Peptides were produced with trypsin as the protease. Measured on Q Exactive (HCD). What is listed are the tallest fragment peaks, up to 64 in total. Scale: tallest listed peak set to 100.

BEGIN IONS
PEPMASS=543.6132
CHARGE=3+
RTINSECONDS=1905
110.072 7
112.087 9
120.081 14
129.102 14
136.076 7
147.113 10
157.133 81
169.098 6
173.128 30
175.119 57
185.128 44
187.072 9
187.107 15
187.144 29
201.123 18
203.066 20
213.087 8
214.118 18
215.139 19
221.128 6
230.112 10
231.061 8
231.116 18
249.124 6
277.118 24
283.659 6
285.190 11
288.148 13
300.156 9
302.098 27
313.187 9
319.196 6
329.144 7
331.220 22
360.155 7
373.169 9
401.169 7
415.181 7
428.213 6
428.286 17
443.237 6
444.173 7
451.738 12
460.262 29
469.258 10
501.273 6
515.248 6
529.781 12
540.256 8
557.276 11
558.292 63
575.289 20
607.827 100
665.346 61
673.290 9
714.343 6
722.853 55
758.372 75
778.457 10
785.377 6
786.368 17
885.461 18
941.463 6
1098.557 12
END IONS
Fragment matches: 607.827 is y11++; 157.133 is a2; 758.372 is y14++; 558.292 is y10++; 665.346 is y12++; 175.119 is y1; 722.853 is y13++; 185.128 is b2; 460.262 is y3; 302.098 is internal ADD; 331.220 is y2; 203.066 is internal DD-CO; 575.289 is y4; 214.118 is internal VGG; 786.368 is y6-NH3; 288.148 is y4++; 529.781 is y9++; 451.738 is y7++; 1098.557 is y10-NH3; 557.276 is y4-H2O; 112.087 is imm(R-NH3); 300.156 is b3; 187.072 is internal AD; 673.290 is y5-NH3; 313.187 is internal VGGV; 231.061 is internal DD; 415.181 is b4; 401.169 is internal ADDV; 329.144 is internal DVGG; 443.237 is y3-NH3; 501.273 is y8++; 714.343 is y13-NH3++
What it could be:
#1 IADDVGGVVLDDERR: 0.99
Calculated mass: 1627.8166 Da | Cleavages seen: 12 of 14 | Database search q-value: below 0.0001 | Measured neutral mass: 1627.818 Da